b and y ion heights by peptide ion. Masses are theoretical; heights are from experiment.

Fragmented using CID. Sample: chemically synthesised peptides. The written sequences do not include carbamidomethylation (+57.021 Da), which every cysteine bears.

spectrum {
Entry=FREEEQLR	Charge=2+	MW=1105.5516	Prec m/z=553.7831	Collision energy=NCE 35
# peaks
175.119 0.152 y1; 273.156 0.002 y4^2; 281.635 0.002 b4^2; 288.203 0.101 y2; 304.177 0.141 b2; 337.677 0.008 y5^2; 346.156 0.024 b5^2; 402.198 0.003 y6^2
410.185 0.021 b6^2; 416.262 0.488 y3; 433.219 0.096 b3; 466.727 0.015 b7^2; 480.249 0.080 y7^2; 545.304 1.000 y4; 562.262 0.246 b4; 674.347 0.304 y5
691.305 0.510 b5; 803.389 0.721 y6; 819.363 0.410 b6; 932.447 0.403 b7; 959.490 0.001 y7
}

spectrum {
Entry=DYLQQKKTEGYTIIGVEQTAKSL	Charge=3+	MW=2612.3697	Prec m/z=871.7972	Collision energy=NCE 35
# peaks
260.160 0.005 y5^2; 279.098 0.105 b2; 324.190 0.013 y6^2; 347.229 0.079 y3; 392.182 0.123 b3; 418.266 0.037 y4; 438.245 0.008 y8^2; 503.272 0.031 b8^2
519.314 0.052 y5; 520.240 0.094 b4; 523.298 0.044 y10^2; 567.793 0.038 b9^2; 596.304 0.033 b10^2; 630.364 0.075 y12^2; 647.372 0.105 y6; 648.299 0.113 b5
677.836 0.110 b11^2; 711.896 0.044 y13^2; 728.359 0.091 b12^2; 740.406 0.133 y14^2; 776.394 0.374 b6; 776.415 0.374 y7; 784.901 0.266 b13^2; 841.443 0.535 b14^2
855.451 0.066 y16^2; 875.483 0.009 y8; 904.489 0.052 b7; 919.488 0.282 b16^2; 919.499 0.282 y17^2; 932.505 0.817 y9; 984.010 0.291 b17^2; 1005.536 0.061 b8
1045.589 0.558 y10; 1047.576 0.215 y19^2; 1048.039 0.215 b18^2; 1098.563 0.226 b19^2; 1111.605 0.070 y20^2; 1134.081 1.000 b20^2; 1134.579 1.000 b9; 1158.673 0.155 y11
1168.147 0.051 y21^2; 1191.600 0.043 b10; 1198.129 0.685 b21^2; 1241.645 0.076 b22^2; 1249.679 0.012 y22^2; 1259.721 0.130 y12; 1354.664 0.063 b11; 1422.784 0.022 y13
1455.711 0.013 b12; 1479.805 0.050 y14; 1568.796 0.020 b13; 1608.848 0.001 y15; 1681.880 0.011 b14; 1709.896 0.001 y16; 1738.901 0.004 b15; 1837.969 0.004 b16
1837.991 0.004 y17; 1967.012 0.002 b17
}

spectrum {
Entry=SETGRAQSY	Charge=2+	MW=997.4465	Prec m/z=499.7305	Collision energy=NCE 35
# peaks
182.081 0.219 y1; 217.082 0.426 b2; 269.113 0.555 y2; 301.648 0.005 b6^2; 312.659 0.008 y5^2; 318.130 0.107 b3; 365.678 0.034 b7^2; 375.151 0.005 b4
391.693 0.495 y7^2; 397.172 0.030 y3; 409.194 0.223 b8^2; 456.215 0.098 y8^2; 468.209 0.217 y4; 531.252 0.107 b5; 602.289 0.109 b6; 624.310 0.048 y5
681.331 0.281 y6; 730.348 0.792 b7; 782.379 1.000 y7; 817.380 0.230 b8; 911.422 0.011 y8
}

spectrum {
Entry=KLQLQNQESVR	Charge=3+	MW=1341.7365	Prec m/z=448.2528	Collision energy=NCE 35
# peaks
175.119 0.066 y1; 181.113 0.004 y3^2; 185.626 0.002 b3^2; 242.168 0.176 b4^2; 242.186 0.176 b2; 245.635 0.017 y4^2; 274.187 0.080 y2; 306.197 0.339 b5^2
309.664 0.130 y5^2; 361.219 0.785 y3; 363.219 0.267 b6^2; 366.685 0.368 y6^2; 370.245 0.472 b3; 427.248 0.654 b7^2; 430.715 0.233 y7^2; 483.329 0.750 b4
487.257 0.414 y8^2; 490.262 1.000 y4; 491.769 0.662 b8^2; 535.285 0.043 b9^2; 551.286 0.163 y9^2; 584.820 0.016 b10^2; 607.828 0.028 y10^2; 611.388 0.375 b5
618.321 0.170 y5; 725.430 0.098 b6; 732.363 0.203 y6; 853.489 0.023 b7; 860.422 0.001 y7
}

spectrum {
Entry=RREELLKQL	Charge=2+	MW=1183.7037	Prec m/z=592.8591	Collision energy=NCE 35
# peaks
251.173 0.002 y4^2; 260.160 0.055 y2; 286.151 0.025 b4^2; 313.210 0.229 b2; 342.693 0.022 b5^2; 372.237 0.008 y6^2; 388.255 0.102 y3; 399.235 0.031 b6^2
442.252 0.056 b3; 463.283 1.000 b7^2; 501.340 0.090 y4; 514.809 0.021 y8^2; 527.312 0.514 b8^2; 571.295 0.156 b4; 614.424 0.060 y5; 684.379 0.036 b5
743.466 0.042 y6; 797.463 0.107 b6; 872.509 0.027 y7; 925.558 0.066 b7; 1028.610 0.024 y8; 1053.616 0.005 b8
}

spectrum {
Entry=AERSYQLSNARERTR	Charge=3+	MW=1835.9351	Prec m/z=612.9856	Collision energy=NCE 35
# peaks
175.119 0.013 y1; 179.098 0.001 b3^2; 201.087 0.008 b2; 216.638 0.016 y3^2; 276.167 0.025 y2; 281.159 0.005 y4^2; 304.145 0.009 b5^2; 357.188 0.047 b3
359.209 0.010 y5^2; 368.175 0.010 b6^2; 394.728 0.012 y6^2; 424.717 0.008 b7^2; 432.268 0.028 y3; 444.220 0.016 b4; 451.749 0.013 y7^2; 468.233 0.019 b8^2
495.265 0.018 y8^2; 525.254 0.018 b9^2; 551.807 0.025 y9^2; 560.773 0.011 b10^2; 561.310 1.000 y4; 607.283 0.125 b5; 638.823 0.120 b11^2; 697.368 0.046 y11^2
703.345 0.182 b12^2; 717.411 0.002 y5; 735.342 0.052 b6; 740.884 0.157 y12^2; 781.395 0.199 b13^2; 788.449 0.021 y6; 818.935 0.085 y13^2; 831.919 0.113 b14^2
848.426 0.024 b7; 883.456 0.002 y14^2; 902.492 0.003 y7; 935.458 0.018 b8; 989.523 0.001 y8; 1049.501 0.025 b9; 1102.608 0.001 y9; 1120.538 0.010 b10
1276.639 0.013 b11; 1405.682 0.005 b12
}

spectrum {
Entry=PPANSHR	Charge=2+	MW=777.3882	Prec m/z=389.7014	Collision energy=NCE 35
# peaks
175.119 0.225 y1; 195.113 0.037 b2; 257.130 0.011 y4^2; 266.150 0.022 b3; 292.649 0.056 y5^2; 312.178 0.084 y2; 341.175 1.000 y6^2; 380.193 0.824 b4
399.210 0.019 y3; 467.225 0.015 b5; 513.253 0.068 y4; 584.290 0.149 y5; 604.284 0.165 b6; 681.343 0.308 y6
}

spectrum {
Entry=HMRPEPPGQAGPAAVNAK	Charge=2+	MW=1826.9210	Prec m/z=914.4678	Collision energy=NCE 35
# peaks
269.107 0.053 b2; 332.193 0.142 y3; 425.208 0.179 b3; 492.267 0.037 y11^2; 502.298 0.091 y5; 573.336 0.051 y6; 579.777 0.217 b11^2; 651.303 0.774 b5
670.388 0.092 y7; 727.410 0.300 y8; 780.418 0.162 y16^2; 798.447 0.115 y9; 805.896 0.151 b16^2; 841.415 0.705 b17^2; 845.409 0.051 b7; 845.938 0.156 y17^2
1030.489 0.033 b9; 1080.580 0.304 y12; 1101.526 0.311 b10; 1158.547 0.049 b11; 1177.632 1.000 y13; 1255.600 0.078 b12; 1397.674 0.302 b14; 1403.728 0.400 y15
1496.743 0.204 b15; 1690.869 0.044 y17
}

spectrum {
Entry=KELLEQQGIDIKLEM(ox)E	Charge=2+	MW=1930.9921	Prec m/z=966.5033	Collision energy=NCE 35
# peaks
295.096 0.069 y2; 371.229 0.121 b3; 424.138 0.055 y3; 484.313 0.124 b4; 520.293 0.018 b9^2; 532.271 0.009 y9^2; 537.222 0.131 y4; 596.300 0.046 y10^2
613.356 0.209 b5; 634.348 0.026 b11^2; 660.329 0.014 y11^2; 665.317 0.548 y5; 698.396 0.048 b12^2; 741.414 0.139 b6; 754.938 0.195 b13^2; 778.401 1.000 y6
781.393 0.052 y13^2; 819.459 0.730 b14^2; 837.935 0.084 y14^2; 869.473 0.383 b7; 892.977 0.732 b15^2; 893.428 0.888 y7; 902.456 0.254 y15^2; 926.494 0.179 b8
}

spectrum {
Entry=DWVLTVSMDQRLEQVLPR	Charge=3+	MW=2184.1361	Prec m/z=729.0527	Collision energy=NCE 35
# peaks
242.666 0.025 y4^2; 272.172 0.142 y2; 302.114 0.204 b2; 371.216 0.061 y6^2; 385.256 0.116 y3; 401.182 0.260 b3; 484.324 0.185 y4; 505.809 0.091 y8^2
514.266 0.115 b4; 569.838 0.180 y9^2; 612.383 0.164 y5; 615.314 0.372 b5; 627.352 0.182 y10^2; 666.324 0.179 b11^2; 692.872 0.415 y11^2; 714.382 0.417 b6
722.866 0.033 b12^2; 736.388 0.369 y12^2; 741.425 0.081 y6; 785.922 0.203 y13^2; 787.388 0.174 b13^2; 801.414 0.122 b7; 836.446 0.700 y14^2; 851.417 0.281 b14^2
854.509 0.186 y7; 892.988 1.000 y15^2; 900.951 0.338 b15^2; 932.455 0.059 b8; 942.522 0.750 y16^2; 957.493 0.327 b16^2; 1006.019 0.133 b17^2; 1010.611 0.053 y8
1047.482 0.068 b9; 1138.669 0.013 y9; 1175.540 0.024 b10; 1253.696 0.010 y10; 1331.641 0.005 b11; 1444.725 0.006 b12; 1471.769 0.003 y12; 1573.768 0.008 b13
}

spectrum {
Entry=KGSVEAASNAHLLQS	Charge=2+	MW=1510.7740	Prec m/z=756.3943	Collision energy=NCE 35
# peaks
234.108 0.015 y2; 273.156 0.001 b3; 322.174 0.003 b7^2; 347.193 0.028 y3; 372.224 0.009 b4; 422.712 0.002 b9^2; 435.227 0.003 y8^2; 458.230 0.006 b10^2
460.277 0.013 y4; 501.267 0.020 b5; 506.265 0.002 y10^2; 526.760 0.199 b11^2; 570.786 0.010 y11^2; 572.304 0.029 b6; 583.302 0.294 b12^2; 597.336 0.049 y5
620.320 0.001 y12^2; 639.844 0.272 b13^2; 643.341 0.049 b7; 668.373 0.021 y6; 692.347 0.017 y14^2; 703.873 1.000 b14^2; 730.373 0.026 b8
}

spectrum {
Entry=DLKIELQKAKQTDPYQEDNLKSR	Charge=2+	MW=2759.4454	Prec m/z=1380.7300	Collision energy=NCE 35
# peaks
390.246 0.001 y3; 470.297 0.005 b4; 503.330 0.004 y4; 599.340 0.015 b5; 617.373 0.133 y5; 648.388 0.001 b11^2; 682.826 0.001 y11^2; 712.424 0.013 b6
732.400 0.028 y6; 733.350 0.008 y12^2; 797.379 0.002 y13^2; 840.483 0.016 b7; 861.426 0.013 y14^2; 861.442 0.013 y7; 886.483 0.001 b15^2; 896.945 0.004 y15^2
950.512 0.003 b16^2; 968.578 0.035 b8; 989.501 0.015 y8; 1039.615 0.040 b9; 1081.564 0.021 y18^2; 1129.569 0.001 b19^2; 1146.085 0.004 y19^2; 1152.564 0.005 y9
1167.710 0.046 b10; 1186.111 0.005 b20^2; 1202.627 0.005 y20^2; 1249.617 1.000 y10; 1266.674 0.022 y21^2; 1293.674 0.004 b22^2; 1295.768 0.017 b11; 1323.216 0.132 y22^2
1364.644 0.032 y11; 1396.816 0.048 b12; 1465.692 0.038 y12; 1511.843 0.473 b13; 1593.750 0.026 y13; 1608.896 0.001 b14; 1721.845 0.038 y14; 1771.959 0.005 b15
1792.882 0.051 y15; 1900.017 0.004 b16; 1920.977 0.017 y16
}

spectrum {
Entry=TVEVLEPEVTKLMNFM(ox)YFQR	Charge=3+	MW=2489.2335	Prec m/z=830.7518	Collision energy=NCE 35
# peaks
303.178 0.011 y2; 307.158 0.003 y4^2; 330.166 0.051 b3; 429.234 0.057 b4; 450.246 0.013 y3; 454.210 0.010 y6^2; 511.232 0.017 y7^2; 542.318 0.048 b5
576.752 0.008 y8^2; 613.309 0.038 y4; 613.337 0.038 b11^2; 633.294 0.007 y9^2; 669.879 0.027 b12^2; 671.361 0.120 b6; 697.341 0.033 y10^2; 735.400 0.039 b13^2
747.865 0.036 y11^2; 760.345 0.051 y5; 768.414 0.018 b7; 792.421 0.025 b14^2; 797.399 0.029 y12^2; 865.955 0.009 b15^2; 897.456 0.006 b8; 907.413 0.037 y6
910.447 1.000 y14^2; 939.473 0.020 b16^2; 974.968 0.486 y15^2; 996.525 0.029 b9; 1021.005 0.018 b17^2; 1021.456 0.087 y7; 1081.045 0.244 y17^2; 1094.539 0.005 b18^2
1097.573 0.016 b10; 1152.496 0.017 y8; 1158.568 0.033 b19^2; 1225.667 0.007 b11; 1265.581 0.013 y9; 1338.751 0.014 b12; 1393.676 0.004 y10; 1469.792 0.006 b13
1583.835 0.001 b14; 1593.792 0.001 y12
}